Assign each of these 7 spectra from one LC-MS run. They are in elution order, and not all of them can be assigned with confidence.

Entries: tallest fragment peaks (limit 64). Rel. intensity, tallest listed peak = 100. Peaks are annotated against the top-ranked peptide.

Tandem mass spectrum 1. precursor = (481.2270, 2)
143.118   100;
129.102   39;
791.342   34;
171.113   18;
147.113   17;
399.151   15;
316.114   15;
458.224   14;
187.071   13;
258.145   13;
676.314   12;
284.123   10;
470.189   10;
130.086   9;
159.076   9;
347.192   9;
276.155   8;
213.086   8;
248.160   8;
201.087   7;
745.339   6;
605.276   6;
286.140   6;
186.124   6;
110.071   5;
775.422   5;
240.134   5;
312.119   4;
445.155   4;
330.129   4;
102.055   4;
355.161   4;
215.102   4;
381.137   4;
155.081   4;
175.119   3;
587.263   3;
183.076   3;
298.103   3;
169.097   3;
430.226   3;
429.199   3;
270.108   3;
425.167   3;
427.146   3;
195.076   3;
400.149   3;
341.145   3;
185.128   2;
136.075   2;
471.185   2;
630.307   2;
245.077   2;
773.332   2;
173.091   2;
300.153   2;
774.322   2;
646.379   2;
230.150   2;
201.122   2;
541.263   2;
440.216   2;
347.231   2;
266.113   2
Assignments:
147.113  y1+
276.155  y2+
347.192  y3+
605.276  y5+
676.314  y6+
791.342  y7+
171.113  b2+
286.140  b3+
129.102  y1-H2O+
130.086  y1-NH3+
458.224  y4-H2O+
587.263  y5-H2O+
773.332  y7-H2O+
774.322  y7-NH3+
143.118  a2+
258.145  a3+
159.076  internal-DA-CO
173.091  internal-AE-CO
183.076  internal-AE-H2O
187.071  internal-DA
201.087  internal-AE
215.102  internal-VD
298.103  internal-DAE-H2O
312.119  internal-AET(fo)-H2O
316.114  internal-DAE
330.129  internal-AET(fo)
445.155  internal-DAET(fo)
102.055  imm. E
Peptide call: AVDAET(fo)AEK
Reliability: 85%
Protein match: Immunoglobulin G-binding protein G (spg, P06654)
Position in protein: 316-324
Residues whose order the peaks leave open: A1-V2, E5-T6

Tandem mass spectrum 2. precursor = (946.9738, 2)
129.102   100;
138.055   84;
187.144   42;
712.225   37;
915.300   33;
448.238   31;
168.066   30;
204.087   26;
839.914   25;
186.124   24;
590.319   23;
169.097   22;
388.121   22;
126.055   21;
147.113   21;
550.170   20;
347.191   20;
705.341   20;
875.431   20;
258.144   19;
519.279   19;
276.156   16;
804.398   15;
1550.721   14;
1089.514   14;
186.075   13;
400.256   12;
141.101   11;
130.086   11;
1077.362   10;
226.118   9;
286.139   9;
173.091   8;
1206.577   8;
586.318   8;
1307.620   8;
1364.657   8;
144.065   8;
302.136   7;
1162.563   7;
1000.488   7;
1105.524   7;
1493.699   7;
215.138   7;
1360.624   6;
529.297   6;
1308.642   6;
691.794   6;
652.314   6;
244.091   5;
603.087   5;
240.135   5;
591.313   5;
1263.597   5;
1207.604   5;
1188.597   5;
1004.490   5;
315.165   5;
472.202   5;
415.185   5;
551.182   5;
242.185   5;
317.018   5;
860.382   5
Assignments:
147.113  y1+
276.156  y2+
347.191  y3+
448.238  y4+
519.279  y5+
590.319  y6+
705.341  y7+
804.398  y8+
875.431  y9+
1004.490  y10+
1105.524  y11+
1206.577  y12+
1307.620  y13+
1493.699  y14+
1550.721  y15+
839.914  y16++
215.138  b2+
400.256  b4+
586.318  b5+
1188.597  b11+
652.314  b12++
129.102  y1-H2O+
130.086  y1-NH3+
258.144  y2-H2O+
1000.488  b9-H2O+
187.144  a2+
286.139  internal-AVD
302.136  internal-TEA
315.165  internal-AATA
Peptide call: TLKGE(cam)TTTEAVDAATAEK
Reliability: 55%
Could also be: TLK(cam)GETTTEAVDAATAEK (10%); TLKGETTTE(cam)AVDAATAEK (5%)

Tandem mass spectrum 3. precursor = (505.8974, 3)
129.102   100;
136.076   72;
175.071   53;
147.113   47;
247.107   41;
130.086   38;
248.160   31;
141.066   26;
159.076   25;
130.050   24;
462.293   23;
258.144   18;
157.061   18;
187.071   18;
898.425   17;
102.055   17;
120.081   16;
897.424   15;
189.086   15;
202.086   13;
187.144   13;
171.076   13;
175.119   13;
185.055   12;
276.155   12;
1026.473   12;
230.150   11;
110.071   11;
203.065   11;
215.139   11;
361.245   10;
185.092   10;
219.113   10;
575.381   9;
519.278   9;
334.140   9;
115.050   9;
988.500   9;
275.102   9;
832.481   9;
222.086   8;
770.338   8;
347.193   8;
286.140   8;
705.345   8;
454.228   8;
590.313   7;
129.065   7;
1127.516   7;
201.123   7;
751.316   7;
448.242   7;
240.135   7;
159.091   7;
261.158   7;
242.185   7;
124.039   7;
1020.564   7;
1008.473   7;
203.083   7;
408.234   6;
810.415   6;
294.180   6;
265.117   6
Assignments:
147.113  y1+
276.155  y2+
347.193  y3+
448.242  y4+
519.278  y5+
590.313  y6+
705.345  y7+
1026.473  y10+
1127.516  y11+
187.071  b2+
129.102  y1-H2O+
130.086  y1-NH3+
258.144  y2-H2O+
1008.473  y10-H2O+
159.076  a2+
286.140  internal-AVD
102.055  imm. E
Peptide call: GETTTEAVDAATAEK plus a sodium ion in place of a proton (+21.982 Da), site not determined
Reliability: 90%
Protein match: Immunoglobulin G-binding protein G (spg, P06654)
Position in protein: 240-254

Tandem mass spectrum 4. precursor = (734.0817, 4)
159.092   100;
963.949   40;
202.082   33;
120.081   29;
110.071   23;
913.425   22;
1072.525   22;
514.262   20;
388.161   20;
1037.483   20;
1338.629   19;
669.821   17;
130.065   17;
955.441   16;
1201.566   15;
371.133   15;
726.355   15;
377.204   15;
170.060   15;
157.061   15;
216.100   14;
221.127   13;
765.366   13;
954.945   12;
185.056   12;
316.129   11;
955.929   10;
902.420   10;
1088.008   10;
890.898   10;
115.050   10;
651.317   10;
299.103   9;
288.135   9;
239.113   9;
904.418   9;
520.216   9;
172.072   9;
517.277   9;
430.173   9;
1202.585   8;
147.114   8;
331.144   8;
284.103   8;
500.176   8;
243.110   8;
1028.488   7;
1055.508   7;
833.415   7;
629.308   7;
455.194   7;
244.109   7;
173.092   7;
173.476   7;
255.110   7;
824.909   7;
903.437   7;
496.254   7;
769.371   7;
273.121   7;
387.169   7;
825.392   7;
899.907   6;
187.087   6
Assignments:
147.114  y1+
377.204  y3+
514.262  y4+
651.317  y5+
765.366  y6+
902.420  y7+
1072.525  y9+
1201.566  y10+
1338.629  y11+
669.821  y11++
726.355  y12++
833.415  y14++
913.425  y15++
963.949  y16++
1037.483  y17++
1088.008  y18++
202.082  b2+
388.161  b3+
496.254  y4-H2O+
1055.508  y9-NH3+
904.418  y15-H2O++
954.945  y16-H2O++
955.441  y16-NH3++
1028.488  y17-H2O++
185.056  b2-NH3+
371.133  b3-NH3+
500.176  b4-NH3+
172.072  internal-GN
216.100  internal-NT
239.113  internal-HT
243.110  internal-AGN
255.110  internal-GNT-H2O
273.121  internal-GNT
288.135  internal-WE-CO
316.129  internal-WE
387.169  internal-WEA
430.173  internal-NWE
110.071  imm. H
120.081  imm. F
159.092  imm. W
Peptide call: SNWEAGNTFTC(cam)S(fo)VLHEGLHNHHTEK
Reliability: 85%
Residues whose order the peaks leave open: S1-N2, E4-N7, S12-V13, G17-L18, T23-E24

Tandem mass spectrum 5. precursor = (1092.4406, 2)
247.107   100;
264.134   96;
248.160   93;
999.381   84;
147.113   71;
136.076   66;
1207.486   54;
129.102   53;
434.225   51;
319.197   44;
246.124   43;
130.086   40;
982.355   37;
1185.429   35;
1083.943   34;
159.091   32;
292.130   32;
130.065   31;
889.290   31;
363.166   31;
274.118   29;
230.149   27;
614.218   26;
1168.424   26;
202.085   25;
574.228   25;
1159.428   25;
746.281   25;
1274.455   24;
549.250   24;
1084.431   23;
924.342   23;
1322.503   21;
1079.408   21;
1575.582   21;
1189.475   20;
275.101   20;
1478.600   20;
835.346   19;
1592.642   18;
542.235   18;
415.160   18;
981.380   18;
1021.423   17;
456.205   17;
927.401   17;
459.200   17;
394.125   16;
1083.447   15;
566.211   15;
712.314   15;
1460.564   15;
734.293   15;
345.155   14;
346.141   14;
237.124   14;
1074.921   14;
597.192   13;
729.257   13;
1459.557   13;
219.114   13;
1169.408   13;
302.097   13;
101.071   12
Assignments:
147.113  y1+
248.160  y2+
319.197  y3+
434.225  y4+
734.293  y6+
835.346  y7+
1021.423  y8+
1207.486  y10+
1322.503  y11+
1478.600  y13+
1592.642  y14+
292.130  b2+
363.166  b3+
129.102  y1-H2O+
130.086  y1-NH3+
230.149  y2-H2O+
1189.475  y10-H2O+
274.118  b2-H2O+
275.101  b2-NH3+
345.155  b3-H2O+
346.141  b3-NH3+
459.200  b4-H2O+
574.228  b5-H2O+
101.071  a1+
264.134  a2+
302.097  internal-DGE
136.076  imm. Y
159.091  imm. W
Peptide call: QYANDNGVDGEWTYDDATK with a sodium ion in place of a proton (+21.982 Da) (unlocalised)
Reliability: 90%
Protein match: Immunoglobulin G-binding protein G (spg, P06654)
Position in protein: 258-276

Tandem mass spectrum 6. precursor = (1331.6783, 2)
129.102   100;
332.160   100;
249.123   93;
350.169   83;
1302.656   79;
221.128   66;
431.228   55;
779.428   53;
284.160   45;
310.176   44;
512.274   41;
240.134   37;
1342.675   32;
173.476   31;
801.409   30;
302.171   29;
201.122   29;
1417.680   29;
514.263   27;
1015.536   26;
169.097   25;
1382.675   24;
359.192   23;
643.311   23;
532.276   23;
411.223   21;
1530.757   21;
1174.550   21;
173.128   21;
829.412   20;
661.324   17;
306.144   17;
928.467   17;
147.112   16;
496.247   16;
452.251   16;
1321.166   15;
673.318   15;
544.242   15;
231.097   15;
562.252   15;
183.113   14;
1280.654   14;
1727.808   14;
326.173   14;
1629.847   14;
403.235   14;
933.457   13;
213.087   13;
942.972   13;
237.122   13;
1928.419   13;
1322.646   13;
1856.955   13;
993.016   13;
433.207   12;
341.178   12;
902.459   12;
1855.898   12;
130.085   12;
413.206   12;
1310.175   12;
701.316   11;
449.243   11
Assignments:
147.112  y1+
310.176  y2+
411.223  y3+
512.274  y4+
779.428  y7+
1280.654  y12+
1417.680  y13+
1530.757  y14+
1629.847  y15+
1855.898  y17+
928.467  y17++
249.123  b2+
350.169  b3+
449.243  b4+
1382.675  b12+
129.102  y1-H2O+
130.085  y1-NH3+
332.160  b3-H2O+
431.228  b4-H2O+
532.276  b5-H2O+
661.324  b6-H2O+
933.457  b17-H2O++
221.128  a2+
1322.646  precursor-H2O++
169.097  internal-PA
173.128  internal-TV-CO
183.113  internal-TV-H2O
201.122  internal-TV
213.087  internal-TE-H2O
231.097  internal-TE
284.160  internal-TVT-H2O
302.171  internal-TVT
326.173  internal-PEV
359.192  internal-TEK
Peptide call: TFTVTEKPEVIDASELTPAVTTYK plus a sodium ion in place of a proton (+21.982 Da), site not determined
Reliability: 90%
Protein match: Immunoglobulin G-binding protein G (spg, P06654)
Position in protein: 277-300

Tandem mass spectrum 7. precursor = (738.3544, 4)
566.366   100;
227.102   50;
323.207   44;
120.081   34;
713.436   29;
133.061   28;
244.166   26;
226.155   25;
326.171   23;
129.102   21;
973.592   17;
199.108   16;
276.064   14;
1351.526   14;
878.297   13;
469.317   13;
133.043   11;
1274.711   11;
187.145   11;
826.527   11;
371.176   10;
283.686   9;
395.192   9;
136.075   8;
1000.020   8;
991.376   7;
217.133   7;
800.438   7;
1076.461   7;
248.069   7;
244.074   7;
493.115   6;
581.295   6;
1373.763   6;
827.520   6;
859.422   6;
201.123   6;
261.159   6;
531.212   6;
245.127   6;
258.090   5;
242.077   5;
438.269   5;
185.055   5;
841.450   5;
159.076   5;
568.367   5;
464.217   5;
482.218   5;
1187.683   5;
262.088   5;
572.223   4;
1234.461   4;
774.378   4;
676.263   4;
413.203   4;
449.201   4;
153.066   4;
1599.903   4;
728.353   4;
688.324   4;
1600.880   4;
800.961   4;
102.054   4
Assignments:
244.166  y2+
469.317  y4+
566.366  y5+
283.686  y5++
713.436  y6+
826.527  y7+
973.592  y8+
1187.683  y10+
1274.711  y11+
1373.763  y12+
1599.903  y14+
800.438  y14++
276.064  b2+
493.115  b4+
878.297  b7+
991.376  b8+
1351.526  b11+
676.263  b11++
129.102  y1-H2O+
226.155  y2-H2O+
841.450  y15-NH3++
1234.461  b10-H2O+
248.069  a2+
199.108  internal-PE-CO
201.123  internal-TV
217.133  internal-FP-CO
227.102  internal-PE
244.074  internal-C(cam)T-H2O
245.127  internal-FP
258.090  internal-PC(cam)
261.159  internal-FI
262.088  internal-C(cam)T
323.207  internal-PPK
326.171  internal-VPE
371.176  internal-PC(cam)I
413.203  internal-PEVS
449.201  internal-SS(fo)VF
102.054  imm. E
120.081  imm. F
133.043  imm. C(cam)
Peptide call: DC(cam)GC(cam)KPC(cam)IC(cam)TVPEVSS(fo)VFIFPPKPK
Reliability: 80%
Could also be: DC(cam)GC(cam)KPC(cam)IC(cam)TVPEVS(fo)SVFIFPPKPK (5%)

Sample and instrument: Organism(s): Homo sapiens. Recorded for this sample: strain: MCF-7; material: cells; health: breast cancer cell line; extract: anti-Flag affinity purification. For digestion, trypsin was used. The mass spectrometer used was Q Exactive, with HCD as the fragmentation method.